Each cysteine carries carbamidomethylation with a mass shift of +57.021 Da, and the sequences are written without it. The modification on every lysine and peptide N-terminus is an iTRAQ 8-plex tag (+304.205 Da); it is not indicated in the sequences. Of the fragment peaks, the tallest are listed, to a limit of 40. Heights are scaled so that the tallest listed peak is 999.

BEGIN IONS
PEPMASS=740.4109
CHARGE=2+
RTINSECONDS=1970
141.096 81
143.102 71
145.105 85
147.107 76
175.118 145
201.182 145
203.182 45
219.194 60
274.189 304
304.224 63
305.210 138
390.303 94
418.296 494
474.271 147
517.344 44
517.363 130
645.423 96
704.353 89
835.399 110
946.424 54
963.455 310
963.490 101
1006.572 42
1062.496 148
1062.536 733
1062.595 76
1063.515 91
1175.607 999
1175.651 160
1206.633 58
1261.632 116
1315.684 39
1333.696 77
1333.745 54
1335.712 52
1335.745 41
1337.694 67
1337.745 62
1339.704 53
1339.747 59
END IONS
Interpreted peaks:
y1 +R	175.118
y2 +V	274.189
y4 +AE	474.271
y6 +TE	704.353
y7 +M	835.399
y8 +Q	963.455
y9 +V	1062.536
b1 +I	418.296
b2 +V	517.363
b3 +Q	645.423
b6 +MTE	1006.572
b8 +AE	1206.633
y8-NH3	946.424
a1	390.303
tag ion	305.210
Proposed sequence: IVQMTEAEVR, 0.99
Mods: only the fixed ones
Calculated mass: 1478.8070 Da
Precursor mass error: +0.2 ppm
Share of listed intensity explained: 51%
Bonds covered: 7 of 9
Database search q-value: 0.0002
Source protein: Serine/threonine-protein phosphatase (PPP1CB, A0ABI7XAS6)
Position in protein: 26-35
Taxon: Felis catus
Residues the ladder does not order: T5-E6, A7-E8

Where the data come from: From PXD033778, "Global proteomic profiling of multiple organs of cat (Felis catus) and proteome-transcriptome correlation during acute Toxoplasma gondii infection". The sample was sourced from Felis catus. Digestion enzyme: trypsin. MS/MS acquired on TripleTOF 5600.